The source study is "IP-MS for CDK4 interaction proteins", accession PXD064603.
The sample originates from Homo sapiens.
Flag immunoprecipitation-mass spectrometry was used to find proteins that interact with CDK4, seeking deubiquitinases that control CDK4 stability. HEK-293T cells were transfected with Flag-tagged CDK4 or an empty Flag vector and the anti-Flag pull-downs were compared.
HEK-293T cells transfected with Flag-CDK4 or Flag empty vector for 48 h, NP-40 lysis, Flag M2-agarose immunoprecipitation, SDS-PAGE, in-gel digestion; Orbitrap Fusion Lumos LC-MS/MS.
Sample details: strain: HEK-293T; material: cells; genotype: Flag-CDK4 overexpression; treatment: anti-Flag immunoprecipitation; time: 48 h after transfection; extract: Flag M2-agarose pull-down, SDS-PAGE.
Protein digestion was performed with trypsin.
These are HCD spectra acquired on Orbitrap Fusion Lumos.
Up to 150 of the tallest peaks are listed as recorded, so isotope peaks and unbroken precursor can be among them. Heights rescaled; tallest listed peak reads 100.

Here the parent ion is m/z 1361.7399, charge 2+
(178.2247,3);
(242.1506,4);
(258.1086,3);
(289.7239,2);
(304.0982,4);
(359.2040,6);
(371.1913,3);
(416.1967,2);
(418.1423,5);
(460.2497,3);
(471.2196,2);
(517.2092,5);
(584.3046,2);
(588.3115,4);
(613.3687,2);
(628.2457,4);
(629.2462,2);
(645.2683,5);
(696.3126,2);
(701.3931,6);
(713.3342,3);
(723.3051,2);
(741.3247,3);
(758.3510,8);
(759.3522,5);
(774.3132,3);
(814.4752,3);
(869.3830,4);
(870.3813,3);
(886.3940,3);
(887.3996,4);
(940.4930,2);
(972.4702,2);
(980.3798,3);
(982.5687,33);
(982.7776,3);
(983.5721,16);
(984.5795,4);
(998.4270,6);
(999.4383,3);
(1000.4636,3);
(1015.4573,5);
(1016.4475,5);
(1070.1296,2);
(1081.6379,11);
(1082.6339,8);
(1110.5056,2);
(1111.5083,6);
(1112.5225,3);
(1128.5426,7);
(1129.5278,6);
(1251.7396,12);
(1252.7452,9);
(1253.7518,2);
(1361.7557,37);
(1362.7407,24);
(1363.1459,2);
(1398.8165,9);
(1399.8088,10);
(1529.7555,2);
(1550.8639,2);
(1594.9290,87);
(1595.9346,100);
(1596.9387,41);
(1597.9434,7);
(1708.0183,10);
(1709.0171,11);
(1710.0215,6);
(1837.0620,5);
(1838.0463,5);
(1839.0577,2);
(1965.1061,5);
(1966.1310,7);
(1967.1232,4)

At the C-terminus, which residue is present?
The residue is arginine (R).

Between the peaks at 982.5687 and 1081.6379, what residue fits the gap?
Delta = 99.0692; match: valine (V) (residue mass 99.0684).

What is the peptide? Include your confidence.
1) LQC[Propionamide]ENVQEIPVFGIVPAIIQTPSR - fairly high, 90%

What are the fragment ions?
242.1506  b(2)
258.1086  int QE
304.0982  int C[Propionamide]E
359.2040  y(3)
371.1913  int QEI
416.1967  b(3)
418.1423  int C[Propionamide]EN
460.2497  y(4)
471.2196  int ENVQ
517.2092  int C[Propionamide]ENV
588.3115  y(5)
613.3687  int PVFGIV
701.3931  y(6)
741.3247  b(6)-NH3
758.3510  b(6)
759.3522  b(6) 13C
814.4752  y(7)
869.3830  b(7)-NH3
870.3813  b(7)-NH3 13C
982.5687  y(9)
983.5721  y(9) 13C
984.5795  y(9) 13C2
998.4270  b(8)-NH3
999.4383  b(8)-NH3 13C
1015.4573  b(8)
1081.6379  y(10)
1082.6339  y(10) 13C
1111.5083  b(9)-NH3
1128.5426  b(9)
1251.7396  y(12)
1252.7452  y(12) 13C
1253.7518  y(12) 13C2
1398.8165  y(13)
1399.8088  y(13) 13C
1594.9290  y(15)
1595.9346  y(15) 13C
1596.9387  y(15) 13C2
1597.9434  y(15) 13C3
1708.0183  y(16)
1709.0171  y(16) 13C
1710.0215  y(16) 13C2
1837.0620  y(17)
1965.1061  y(18)

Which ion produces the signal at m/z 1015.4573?
The annotation at m/z 1015.4573 is b(8), which stands for the first 8 residues (LQCENVQE), charge 1+.

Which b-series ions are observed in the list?
b2, b3, b6, b8 and b9.

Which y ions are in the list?
y3, y4, y5, y6, y7, y9, y10, y12, y13, y15, y16, y17 and y18.